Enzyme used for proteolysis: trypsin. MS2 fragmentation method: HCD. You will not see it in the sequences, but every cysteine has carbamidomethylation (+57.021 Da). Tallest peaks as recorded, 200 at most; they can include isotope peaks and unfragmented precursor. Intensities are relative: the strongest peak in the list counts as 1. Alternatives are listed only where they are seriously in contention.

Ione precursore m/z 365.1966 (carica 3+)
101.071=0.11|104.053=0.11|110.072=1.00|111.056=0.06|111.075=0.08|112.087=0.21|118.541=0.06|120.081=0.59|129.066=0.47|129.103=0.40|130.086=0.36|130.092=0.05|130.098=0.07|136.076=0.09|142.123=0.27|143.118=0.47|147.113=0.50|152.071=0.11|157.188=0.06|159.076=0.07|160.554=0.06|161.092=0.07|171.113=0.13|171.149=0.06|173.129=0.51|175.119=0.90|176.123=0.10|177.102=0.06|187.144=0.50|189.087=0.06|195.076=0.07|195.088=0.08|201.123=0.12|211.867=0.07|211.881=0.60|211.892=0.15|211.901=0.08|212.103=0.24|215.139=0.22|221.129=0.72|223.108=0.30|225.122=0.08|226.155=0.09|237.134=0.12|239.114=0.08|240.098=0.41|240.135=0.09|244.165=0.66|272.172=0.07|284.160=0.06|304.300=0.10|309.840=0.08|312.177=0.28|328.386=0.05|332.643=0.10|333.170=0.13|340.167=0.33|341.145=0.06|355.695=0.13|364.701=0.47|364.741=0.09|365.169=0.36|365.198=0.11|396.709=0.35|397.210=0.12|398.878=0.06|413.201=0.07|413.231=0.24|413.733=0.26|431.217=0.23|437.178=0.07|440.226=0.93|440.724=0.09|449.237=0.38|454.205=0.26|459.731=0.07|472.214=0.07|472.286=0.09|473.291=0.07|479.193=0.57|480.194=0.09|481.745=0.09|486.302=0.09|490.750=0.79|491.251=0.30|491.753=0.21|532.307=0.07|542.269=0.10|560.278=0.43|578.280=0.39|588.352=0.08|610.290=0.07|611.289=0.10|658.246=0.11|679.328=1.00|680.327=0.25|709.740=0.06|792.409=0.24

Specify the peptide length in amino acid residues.
The peptide is 9 residues long.

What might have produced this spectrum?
{"ITSLTEHHR": "very high, 99%"}

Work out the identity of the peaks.
H immonium (110.072); y5 (679.328); y7^2 (440.226); y1 (175.119); y8^2 (490.750); int SL-CO (173.129); a2 (187.144); y4 (578.280); y3 (449.237); y6^2 (396.709); y5^2 (340.167); y8^2 isotope (491.251); y2 (312.177); y5 isotope (680.327); y6 (792.409); y7-H2O^2 (431.217); b2 (215.139); y8^2 2nd isotope (491.753); R-NH3 immonium (112.087); y6^2 isotope (397.210); int SL (201.123); p^3 (365.198); y1 isotope (176.123); y7^2 isotope (440.724); y8-H2O^2 (481.745); H immonium isotope (111.075); y3^2 (225.122); int TS-CO (161.092); b3-H2O (284.160); int TS (189.087)